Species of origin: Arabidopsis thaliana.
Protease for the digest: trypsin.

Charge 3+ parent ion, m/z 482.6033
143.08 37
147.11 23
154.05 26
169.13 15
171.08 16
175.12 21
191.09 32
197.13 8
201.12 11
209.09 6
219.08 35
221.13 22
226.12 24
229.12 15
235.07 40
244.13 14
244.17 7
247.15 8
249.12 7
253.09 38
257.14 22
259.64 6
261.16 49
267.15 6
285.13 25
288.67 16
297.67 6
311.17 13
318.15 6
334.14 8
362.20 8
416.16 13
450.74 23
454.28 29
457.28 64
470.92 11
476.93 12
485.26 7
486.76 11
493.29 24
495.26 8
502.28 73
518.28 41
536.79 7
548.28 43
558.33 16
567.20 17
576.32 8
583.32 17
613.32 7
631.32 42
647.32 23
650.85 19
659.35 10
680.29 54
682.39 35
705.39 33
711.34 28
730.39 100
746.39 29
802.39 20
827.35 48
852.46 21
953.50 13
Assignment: KGVAHTFFTPVNK (confidence 99%)
Modified residues: none
Bond coverage: 8 of 12
From protein: RNA helicase (AN1_LOCUS3243, A0A654EGA1)
Observed mass: 1444.788 Da
Residues the ladder does not order: G2-H5, P10-V11
Matched peaks: 147.11 is y1; 261.16 is y2; 457.28 is y4; 558.33 is y5; 705.39 is y6; 852.46 is y7; 953.50 is y8; 659.35 is y12^2; 493.29 is b5; 247.15 is b5^2; 297.67 is b6^2; 495.26 is b9^2; 244.13 is y2-NH3; 536.79 is y9-H2O^2; 576.32 is b6-H2O; 288.67 is b6-H2O^2; 362.20 is b7-H2O^2; 476.93 is prec-NH3^3; 311.17 is internal-PVN